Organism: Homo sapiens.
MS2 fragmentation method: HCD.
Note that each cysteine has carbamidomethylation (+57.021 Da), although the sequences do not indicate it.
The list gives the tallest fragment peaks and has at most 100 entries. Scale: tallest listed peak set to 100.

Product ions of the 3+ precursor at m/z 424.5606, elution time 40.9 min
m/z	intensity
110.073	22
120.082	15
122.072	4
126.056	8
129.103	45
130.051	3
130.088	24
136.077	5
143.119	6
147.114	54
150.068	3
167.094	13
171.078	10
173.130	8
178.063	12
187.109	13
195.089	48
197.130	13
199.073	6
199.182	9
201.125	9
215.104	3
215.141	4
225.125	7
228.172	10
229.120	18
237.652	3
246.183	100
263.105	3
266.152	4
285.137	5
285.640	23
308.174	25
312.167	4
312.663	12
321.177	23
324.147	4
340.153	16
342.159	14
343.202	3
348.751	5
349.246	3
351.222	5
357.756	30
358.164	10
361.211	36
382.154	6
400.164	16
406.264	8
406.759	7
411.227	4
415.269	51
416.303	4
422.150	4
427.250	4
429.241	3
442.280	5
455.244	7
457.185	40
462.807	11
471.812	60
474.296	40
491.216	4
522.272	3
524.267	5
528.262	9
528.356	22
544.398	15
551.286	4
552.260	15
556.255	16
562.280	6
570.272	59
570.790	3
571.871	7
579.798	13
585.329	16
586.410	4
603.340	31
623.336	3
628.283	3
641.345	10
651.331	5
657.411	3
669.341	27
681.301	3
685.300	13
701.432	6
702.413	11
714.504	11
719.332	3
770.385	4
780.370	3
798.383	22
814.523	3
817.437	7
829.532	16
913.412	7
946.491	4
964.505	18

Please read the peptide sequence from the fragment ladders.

Precursor at m/z 424.5606 and 3+, hence neutral mass 1270.660 Da.

For the y series, read from the C-terminus and start from water plus a proton (19.018):
y1 147.114: +128.096 = K
y2 246.183: +99.069 = V
y3 361.211: +115.028 = D
y4 474.296: +113.085 = L/I
y5 603.340: +129.044 = E
y6 702.413: +99.073 = V
y7 817.437: +115.024 = D
y8 964.505: +147.068 = F
Beyond the last y ion, up to the whole peptide (MH+): 307.16 = a gap (residues unknown)

Start at 1.007 (a proton) and follow the b series from the N-terminus:
b(n) 308.174: +307.167 = a gap (residues unknown)
b(n) 455.244: +147.070 = F
b(n) 570.272: +115.028 = D
b(n) 669.341: +99.069 = V
b(n) 798.383: +129.042 = E

Sequence with mass gaps: (307.167 Da)FDVELDVK. Read L as L or I.

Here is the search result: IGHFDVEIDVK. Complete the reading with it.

Gap 307.167 -> IGH (307.164)
Calculated mass 1270.656 Da; observed 1270.660 Da.

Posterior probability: 99%
Annotation:
imm H: 110.07
imm F: 120.08
y1-18: 129.10
y1-17: 130.09
a2: 143.12
y1: 147.11
internal GH-28: 167.09
internal DV-28: 187.11
internal GH: 195.09
internal VE-28: 201.13
internal DV: 215.10
y2-18: 228.17
internal VE: 229.12
y4^2: 237.65
y2: 246.18
internal FD: 263.11
internal HF: 285.14
b5^2: 285.64
b3: 308.17
internal EID-18: 340.15
internal GHF: 342.16
y3-18: 343.20
internal EID: 358.16
y3: 361.21
internal HFD: 400.16
a4: 427.25
b4: 455.24
internal GHFD: 457.19
y4: 474.30
internal FDVE: 491.22
y9^2: 551.29
b5-18: 552.26
b5: 570.27
y10-18^2: 570.79
y10^2: 579.80
y5-18: 585.33
y5: 603.34
a6: 641.35
b6-18: 651.33
b6: 669.34
y6: 702.41
a7: 770.39
b7-18: 780.37
b7: 798.38
y7: 817.44
y8-18: 946.49
y8: 964.51